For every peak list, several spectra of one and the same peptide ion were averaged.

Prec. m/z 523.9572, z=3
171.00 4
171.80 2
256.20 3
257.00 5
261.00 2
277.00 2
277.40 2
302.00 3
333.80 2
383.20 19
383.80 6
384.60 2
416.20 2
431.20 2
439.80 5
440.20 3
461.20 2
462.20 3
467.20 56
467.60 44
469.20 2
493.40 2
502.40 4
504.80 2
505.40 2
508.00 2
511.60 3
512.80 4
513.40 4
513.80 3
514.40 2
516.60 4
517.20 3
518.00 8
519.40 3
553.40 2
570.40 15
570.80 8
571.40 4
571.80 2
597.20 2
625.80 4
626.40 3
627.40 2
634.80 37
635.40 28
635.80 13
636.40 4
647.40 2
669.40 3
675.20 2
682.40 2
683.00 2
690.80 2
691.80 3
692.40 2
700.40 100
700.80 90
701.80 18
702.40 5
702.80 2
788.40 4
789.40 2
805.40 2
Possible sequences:
#1 GLMENFLVIHQLR (secure)
Mods: none
Matched intensity: 42%
Bond coverage: 6 of 12
Ion assignments: 171.00 (b2), 383.20 (y6^2+), 439.80 (y7^2+), 467.20 (y11^3+), 513.40 (y8^2+), 570.40 (y9^2+), 634.80 (y10^2+), 700.40 (y11^2+), 805.40 (b7)

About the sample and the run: The sample derives from Danio rerio. Fragmentation was carried out by CID. Fragment m/z values are accurate only to about 0.5.